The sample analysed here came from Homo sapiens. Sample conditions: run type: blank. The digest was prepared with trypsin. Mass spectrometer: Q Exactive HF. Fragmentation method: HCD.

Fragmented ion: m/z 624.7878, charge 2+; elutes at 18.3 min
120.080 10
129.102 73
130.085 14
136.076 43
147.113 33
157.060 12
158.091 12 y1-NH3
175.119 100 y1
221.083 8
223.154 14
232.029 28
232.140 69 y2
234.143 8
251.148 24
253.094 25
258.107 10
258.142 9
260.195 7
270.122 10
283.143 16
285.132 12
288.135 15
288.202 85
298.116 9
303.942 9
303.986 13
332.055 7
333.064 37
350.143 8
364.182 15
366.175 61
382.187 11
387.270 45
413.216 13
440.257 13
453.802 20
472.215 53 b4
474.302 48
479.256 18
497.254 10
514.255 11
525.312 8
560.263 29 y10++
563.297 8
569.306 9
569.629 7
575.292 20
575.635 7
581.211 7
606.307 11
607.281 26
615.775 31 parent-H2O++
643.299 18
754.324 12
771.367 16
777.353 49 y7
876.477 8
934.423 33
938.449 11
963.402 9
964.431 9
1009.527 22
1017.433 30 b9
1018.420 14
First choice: ERAN(deam)GMELDGR
P(correct): 0.98
Could also be: n/a
Calculated monoisotopic mass: 1247.5564 Da | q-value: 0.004 | Measured neutral mass: 1247.561 Da | Order not fixed by the main ion series: R2-N4, G5-D9